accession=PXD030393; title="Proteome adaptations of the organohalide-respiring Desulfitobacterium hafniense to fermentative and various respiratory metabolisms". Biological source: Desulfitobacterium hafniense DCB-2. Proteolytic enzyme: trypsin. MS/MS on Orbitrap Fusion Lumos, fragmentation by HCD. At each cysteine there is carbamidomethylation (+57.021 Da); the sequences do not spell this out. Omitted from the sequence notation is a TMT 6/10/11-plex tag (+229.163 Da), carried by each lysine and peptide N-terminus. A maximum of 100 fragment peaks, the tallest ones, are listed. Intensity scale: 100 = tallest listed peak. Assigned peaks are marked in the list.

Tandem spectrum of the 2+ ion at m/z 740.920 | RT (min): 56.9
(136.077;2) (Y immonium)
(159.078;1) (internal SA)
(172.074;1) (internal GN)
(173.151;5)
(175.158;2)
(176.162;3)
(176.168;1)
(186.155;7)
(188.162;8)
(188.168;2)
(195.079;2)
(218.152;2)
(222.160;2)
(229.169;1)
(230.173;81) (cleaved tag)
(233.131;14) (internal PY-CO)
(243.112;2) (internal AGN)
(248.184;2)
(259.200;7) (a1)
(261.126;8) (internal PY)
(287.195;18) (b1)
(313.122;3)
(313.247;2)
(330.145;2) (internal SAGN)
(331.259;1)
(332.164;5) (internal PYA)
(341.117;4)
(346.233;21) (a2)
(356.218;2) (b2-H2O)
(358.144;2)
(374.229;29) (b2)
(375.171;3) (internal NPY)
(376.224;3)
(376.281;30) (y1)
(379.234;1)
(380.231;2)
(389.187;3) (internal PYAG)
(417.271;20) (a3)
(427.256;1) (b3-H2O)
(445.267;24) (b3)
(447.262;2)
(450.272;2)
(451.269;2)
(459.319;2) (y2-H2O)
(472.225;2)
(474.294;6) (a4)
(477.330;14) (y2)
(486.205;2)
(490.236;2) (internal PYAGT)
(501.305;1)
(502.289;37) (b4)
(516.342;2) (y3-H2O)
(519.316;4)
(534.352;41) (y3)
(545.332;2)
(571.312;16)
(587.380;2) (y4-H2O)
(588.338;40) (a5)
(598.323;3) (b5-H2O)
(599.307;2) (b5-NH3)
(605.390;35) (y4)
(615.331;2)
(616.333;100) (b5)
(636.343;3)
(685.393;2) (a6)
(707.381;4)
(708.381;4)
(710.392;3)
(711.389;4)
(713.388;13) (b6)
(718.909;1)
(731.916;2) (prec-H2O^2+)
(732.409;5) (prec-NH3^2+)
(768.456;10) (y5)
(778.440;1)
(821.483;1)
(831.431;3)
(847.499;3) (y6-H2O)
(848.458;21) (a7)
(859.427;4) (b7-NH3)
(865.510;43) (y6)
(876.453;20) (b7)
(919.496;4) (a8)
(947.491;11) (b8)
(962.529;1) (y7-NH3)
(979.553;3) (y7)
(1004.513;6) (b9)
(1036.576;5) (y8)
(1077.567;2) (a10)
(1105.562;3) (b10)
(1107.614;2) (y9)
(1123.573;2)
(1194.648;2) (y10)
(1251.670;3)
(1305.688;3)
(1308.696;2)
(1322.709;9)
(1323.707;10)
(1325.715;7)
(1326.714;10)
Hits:
1. GSAGNPYAGTK [confident]
Modified residues: only the fixed ones
Elemental formula: C59[13C]8H107N15[15N]2O20
Calculated mass: 1479.8087 Da
Share of listed intensity explained: 82%
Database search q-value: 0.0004
Protein: Rubrerythrin (Dhaf_2235, B8FSQ7)
Position in protein: 212-222
Protein's organism: Desulfitobacterium hafniense